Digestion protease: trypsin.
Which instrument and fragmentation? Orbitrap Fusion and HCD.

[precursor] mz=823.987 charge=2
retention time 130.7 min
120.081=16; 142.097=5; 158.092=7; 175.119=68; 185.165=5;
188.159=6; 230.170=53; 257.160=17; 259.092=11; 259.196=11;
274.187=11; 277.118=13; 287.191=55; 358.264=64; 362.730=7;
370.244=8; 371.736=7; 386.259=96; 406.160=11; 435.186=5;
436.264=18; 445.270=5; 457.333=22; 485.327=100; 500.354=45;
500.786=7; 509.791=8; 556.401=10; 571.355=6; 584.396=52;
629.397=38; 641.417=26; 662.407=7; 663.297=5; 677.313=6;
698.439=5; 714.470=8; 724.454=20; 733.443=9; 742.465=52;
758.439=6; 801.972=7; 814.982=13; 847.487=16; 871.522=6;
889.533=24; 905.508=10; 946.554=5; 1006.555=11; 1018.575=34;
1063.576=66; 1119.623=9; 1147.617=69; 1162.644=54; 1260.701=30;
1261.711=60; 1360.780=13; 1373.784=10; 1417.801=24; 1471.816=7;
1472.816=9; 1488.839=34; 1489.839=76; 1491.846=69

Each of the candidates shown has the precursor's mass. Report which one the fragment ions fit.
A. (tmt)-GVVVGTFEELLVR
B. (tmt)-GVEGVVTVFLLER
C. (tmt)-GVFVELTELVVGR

It's A: (tmt)-GVVVGTFEELLVR. Matched b and y ions stand at 22 for A, 6 for B and 5 for C.

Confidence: 99%
Interpreted peaks:
175.119  y1
274.187  y2
500.354  y4
629.397  y5
758.439  y6
905.508  y7
1006.555  y8
1063.576  y9
1162.644  y10
1261.711  y11
1360.780  y12
287.191  b1
386.259  b2
485.327  b3
584.396  b4
641.417  b5
742.465  b6
889.533  b7
1018.575  b8
1147.617  b9
1260.701  b10
1373.784  b11
158.092  y1-NH3
257.160  y2-NH3
370.244  y3-NH3
724.454  b6-H2O
871.522  b7-H2O
259.196  a1
358.264  a2
457.333  a3
556.401  a4
714.470  a6
1119.623  a9
814.982  precursor-H2O++
259.092  int(EE)
277.118  int(FE)
406.160  int(FEE)
435.186  int(GTFE)
120.081  immonium F
230.170  tag ion